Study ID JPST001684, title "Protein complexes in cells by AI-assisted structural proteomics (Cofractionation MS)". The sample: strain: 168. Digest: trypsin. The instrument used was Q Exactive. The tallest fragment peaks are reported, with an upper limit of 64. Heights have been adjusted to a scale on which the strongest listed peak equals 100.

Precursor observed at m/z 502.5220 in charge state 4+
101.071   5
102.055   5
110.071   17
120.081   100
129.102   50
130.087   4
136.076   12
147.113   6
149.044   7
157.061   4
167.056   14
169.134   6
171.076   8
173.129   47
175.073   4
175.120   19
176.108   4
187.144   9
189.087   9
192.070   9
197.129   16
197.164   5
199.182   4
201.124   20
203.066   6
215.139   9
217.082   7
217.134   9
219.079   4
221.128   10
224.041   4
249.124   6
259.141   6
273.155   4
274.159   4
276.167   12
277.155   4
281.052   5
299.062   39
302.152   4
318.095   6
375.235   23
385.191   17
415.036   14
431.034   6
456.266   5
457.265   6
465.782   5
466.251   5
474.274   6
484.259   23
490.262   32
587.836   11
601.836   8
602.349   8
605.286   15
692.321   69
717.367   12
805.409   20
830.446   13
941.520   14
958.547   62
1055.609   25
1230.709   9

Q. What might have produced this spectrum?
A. KIIGRFENPFISDDVTR [99%]

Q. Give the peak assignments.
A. 102.055 is immonium E | 120.081 is immonium F | 169.134 is b(3)-H2O++ | 173.129 is internal-IS-CO | 175.073 is internal-SD-CO | 175.120 is y(1) | 201.124 is internal-IS | 203.066 is internal-SD | 259.141 is y(2)-NH3 | 276.167 is y(2) | 318.095 is internal-SDD | 375.235 is y(3) | 490.262 is y(4) | 601.836 is b(10)++ | 605.286 is y(5) | 692.321 is y(6) | 805.409 is y(7) | 941.520 is b(8)-NH3 | 958.547 is b(8) | 1055.609 is b(9)

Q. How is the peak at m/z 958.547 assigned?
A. m/z 958.547 is b(8): the first 8 residues (KIIGRFEN), charge 1+.